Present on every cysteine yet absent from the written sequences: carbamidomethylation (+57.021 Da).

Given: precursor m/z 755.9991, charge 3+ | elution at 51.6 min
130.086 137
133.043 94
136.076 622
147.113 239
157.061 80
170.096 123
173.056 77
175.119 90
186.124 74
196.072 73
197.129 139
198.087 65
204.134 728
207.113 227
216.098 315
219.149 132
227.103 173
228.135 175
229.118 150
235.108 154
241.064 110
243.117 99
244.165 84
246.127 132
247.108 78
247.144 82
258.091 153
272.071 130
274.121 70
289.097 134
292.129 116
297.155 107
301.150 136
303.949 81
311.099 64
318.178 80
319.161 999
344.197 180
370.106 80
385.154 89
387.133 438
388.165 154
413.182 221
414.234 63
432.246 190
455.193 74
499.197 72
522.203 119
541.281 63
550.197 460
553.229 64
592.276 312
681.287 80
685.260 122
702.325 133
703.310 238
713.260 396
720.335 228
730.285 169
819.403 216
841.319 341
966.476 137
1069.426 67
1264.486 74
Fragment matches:
- y1-NH3, 130.086
- a1, 133.043
- Imm-Y, 136.076
- y1, 147.113
- int DG, 173.056
- y2-H2O, 186.124
- y2, 204.134
- int SF-CO, 207.113
- int FV-CO, 219.149
- int PE, 227.103
- int VQ, 228.135
- int LD, 229.118
- int SF, 235.108
- int CI-CO, 246.127
- int FV, 247.144
- b2, 258.091
- int CI, 274.121
- int QC, 289.097
- int YQ, 292.129
- y3-H2O, 301.150
- y3, 319.161
- b3, 387.133
- int VQC, 388.165
- y4-H2O, 414.234
- y4, 432.246
- int YYQ, 455.193
- a4, 522.203
- b4, 550.197
- int PEYY, 553.229
- y5, 592.276
- int PEYYQ, 681.287
- a5, 685.260
- y6-NH3, 703.310
- b5, 713.260
- y6, 720.335
- y7, 819.403
- b6, 841.319
- y8, 966.476
- b8, 1069.426
Sequences that fit:
1. CPEYYQLDGSSFVQCIN(deam)GK, 0.98
Theoretical neutral mass: 2264.9718 Da
Precursor error: +1.6 ppm
Intensity explained: 75%
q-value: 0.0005
Precursor neutral mass: 2264.975 Da
Order taken from the database: C1-P2, L7-D8, G9-S11

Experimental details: Source organism: Equus caballus. Recorded for this sample: material: synovial fluid; health: osteochondrosis; extract: ProteoMiner low-abundance protein enrichment, on-bead tryptic digest. Digestion: trypsin. Measured on Q Exactive.